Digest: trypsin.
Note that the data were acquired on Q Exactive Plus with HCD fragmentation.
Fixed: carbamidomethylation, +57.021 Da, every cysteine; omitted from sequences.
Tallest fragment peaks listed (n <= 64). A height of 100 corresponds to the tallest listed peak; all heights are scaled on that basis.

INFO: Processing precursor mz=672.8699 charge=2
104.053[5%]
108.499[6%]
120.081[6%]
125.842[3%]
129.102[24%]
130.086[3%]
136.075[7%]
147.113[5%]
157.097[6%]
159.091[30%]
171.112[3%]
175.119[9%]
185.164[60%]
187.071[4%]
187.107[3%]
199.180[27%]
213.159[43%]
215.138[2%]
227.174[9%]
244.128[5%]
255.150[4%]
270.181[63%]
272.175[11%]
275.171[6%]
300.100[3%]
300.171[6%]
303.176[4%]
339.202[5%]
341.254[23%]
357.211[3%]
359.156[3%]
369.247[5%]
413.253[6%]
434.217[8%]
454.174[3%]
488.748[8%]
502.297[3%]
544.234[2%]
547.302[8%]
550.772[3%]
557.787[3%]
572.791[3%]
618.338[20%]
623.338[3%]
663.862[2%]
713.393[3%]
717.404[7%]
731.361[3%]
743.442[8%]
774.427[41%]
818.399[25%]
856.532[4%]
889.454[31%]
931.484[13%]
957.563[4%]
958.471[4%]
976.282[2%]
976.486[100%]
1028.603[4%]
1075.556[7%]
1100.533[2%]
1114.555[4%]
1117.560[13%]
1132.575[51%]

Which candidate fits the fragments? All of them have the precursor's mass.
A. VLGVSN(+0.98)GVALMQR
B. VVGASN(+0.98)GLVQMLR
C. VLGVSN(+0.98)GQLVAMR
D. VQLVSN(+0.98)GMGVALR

Answer: A (VLGVSN(+0.98)GVALMQR).

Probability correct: 0.99
Annotation: immonium M 104.053 | internal-GV-CO 129.102 | internal-GV 157.097 | internal-LG 171.112 | y1 175.119 | a2 185.164 | internal-VS 187.107 | b2 213.159 | internal-GVS 244.128 | b3 270.181 | y2 303.176 | a4 341.254 | internal-LGVS 357.211 | internal-GVSN(+0.98) 359.156 | b4 369.247 | y3 434.217 | y9++ 488.748 | y4 547.302 | y11-H2O++ 557.787 | y5 618.338 | y12++ 623.338 | parent-H2O++ 663.862 | y6 717.404 | y7 774.427 | y8 889.454 | y9-H2O 958.471 | y9 976.486 | y10 1075.556 | y11-H2O 1114.555 | y11 1132.575